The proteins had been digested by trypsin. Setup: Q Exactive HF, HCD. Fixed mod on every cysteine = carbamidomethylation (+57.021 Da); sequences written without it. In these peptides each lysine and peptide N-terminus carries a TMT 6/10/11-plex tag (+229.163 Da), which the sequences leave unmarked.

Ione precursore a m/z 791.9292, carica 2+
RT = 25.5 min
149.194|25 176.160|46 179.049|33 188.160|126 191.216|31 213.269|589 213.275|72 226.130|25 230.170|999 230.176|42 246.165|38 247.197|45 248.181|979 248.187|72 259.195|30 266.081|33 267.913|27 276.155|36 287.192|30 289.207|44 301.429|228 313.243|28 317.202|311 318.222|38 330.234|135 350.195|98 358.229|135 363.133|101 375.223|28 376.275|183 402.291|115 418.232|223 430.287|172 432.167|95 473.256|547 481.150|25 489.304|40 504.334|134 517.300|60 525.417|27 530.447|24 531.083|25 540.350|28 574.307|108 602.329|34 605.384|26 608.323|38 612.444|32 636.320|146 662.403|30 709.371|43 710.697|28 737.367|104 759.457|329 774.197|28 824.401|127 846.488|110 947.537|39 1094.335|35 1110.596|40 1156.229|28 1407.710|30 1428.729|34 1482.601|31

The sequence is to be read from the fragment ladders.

A neutral mass of 1581.844 Da follows from the precursor at m/z 791.9292 with charge 2+.

Here is the y series, read from the C-terminus and starting from water plus a proton (19.018):
y1 376.275: +357.257 = K(+229.16)
y2 504.334: +128.059 = Q
y3 605.384: +101.050 = T
y4 662.403: +57.019 = G
y5 759.457: +97.054 = P
y6 846.488: +87.031 = S
y7 947.537: +101.049 = T
y8 1110.596: +163.059 = Y
What remains between the final y ion and the whole peptide (MH+)? 472.26 = a gap that fits D + Q, or E + N, or G + W, after taking off the terminal +229.16 (order open)

The b series goes from the N-terminus, and its starting value is a proton (1.007):
b1 358.229: +357.222 = Q with the terminal +229.16
b2 473.256: +115.027 = D
b3 636.320: +163.064 = Y
b4 737.367: +101.047 = T
b5 824.401: +87.034 = S

The matched peptide reads QDYTSPGTQK and has a calculated mass of 1581.840 Da.

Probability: 99%
Annotation:
tag ion	230.170
b2	473.256
y5	759.457
y1	376.275
b3	636.320
b1	358.229
a1	330.234
y2	504.334
b5	824.401
y6	846.488
b4	737.367
a4	709.371
y8	1110.596
y7	947.537
a3	608.323
y4	662.403
y3	605.384